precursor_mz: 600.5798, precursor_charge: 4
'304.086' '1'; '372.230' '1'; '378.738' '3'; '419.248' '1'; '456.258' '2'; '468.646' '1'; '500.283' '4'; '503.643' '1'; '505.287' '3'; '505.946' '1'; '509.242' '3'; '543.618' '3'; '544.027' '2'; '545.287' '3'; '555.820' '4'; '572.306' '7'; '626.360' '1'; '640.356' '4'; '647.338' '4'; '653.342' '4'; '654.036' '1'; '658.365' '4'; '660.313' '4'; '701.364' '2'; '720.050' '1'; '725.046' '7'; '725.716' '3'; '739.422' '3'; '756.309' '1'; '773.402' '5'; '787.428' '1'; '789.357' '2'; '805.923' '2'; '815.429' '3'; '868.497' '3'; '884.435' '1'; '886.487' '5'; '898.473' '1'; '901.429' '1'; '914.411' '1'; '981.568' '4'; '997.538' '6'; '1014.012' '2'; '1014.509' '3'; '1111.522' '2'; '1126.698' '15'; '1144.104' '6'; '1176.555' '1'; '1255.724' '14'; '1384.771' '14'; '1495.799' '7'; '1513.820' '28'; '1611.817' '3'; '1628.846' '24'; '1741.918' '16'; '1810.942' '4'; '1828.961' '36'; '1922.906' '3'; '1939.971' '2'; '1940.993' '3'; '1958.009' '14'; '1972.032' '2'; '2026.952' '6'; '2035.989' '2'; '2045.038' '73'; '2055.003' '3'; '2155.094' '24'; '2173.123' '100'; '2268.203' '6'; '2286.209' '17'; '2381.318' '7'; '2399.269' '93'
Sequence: ILKSESLDEEEKLELQRRLA
ID confidence: confident
PTMs: none | Chemical formula: C103H179N29O36 | Monoisotopic mass: 2398.3068 Da | Intensity explained: 86% | Bonds covered: 13 of 19 | From protein: cAMP regulated phosphoprotein 21 (Arpp21, A0A0G2JVX9) | Measured neutral mass: 2398.290 Da | Order taken from the database: L13-E14, L15-A20
Explained peaks: 2173.123 -> y18; 2399.269 -> p; 2045.038 -> y17; 1828.961 -> y15; 1513.820 -> y12; 2155.094 -> y18-H2O; 1628.846 -> y13; 2286.209 -> y19; 1741.918 -> y14; 1126.698 -> y9; 1384.771 -> y11; 1255.724 -> y10; 1958.009 -> y16; 1495.799 -> y12-H2O; 725.046 -> y18+++; 572.306 -> y19++++; 997.538 -> b9-H2O; 2268.203 -> y19-H2O; 886.487 -> b8; 658.365 -> b6; 981.568 -> y8-NH3; 1810.942 -> y15-H2O; 640.356 -> b6-H2O; 653.342 -> y16+++; 505.287 -> y12+++; 1611.817 -> y13-NH3; 1940.993 -> y16-NH3; 543.618 -> y13+++; 1014.509 -> y17-NH3++; 378.738 -> y6++; 1014.012 -> y17-H2O++; 701.364 -> b12++; 1939.971 -> y16-H2O; 805.923 -> y13-H2O++; 626.360 -> y5-NH3; 419.248 -> y10+++

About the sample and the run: Origin (species): Rattus norvegicus. Experimental condition: material: striatal slice releasate; extract: C18 microbead capture. The samples were not digested with a protease. Mass spectrometer: timsTOF Pro 2.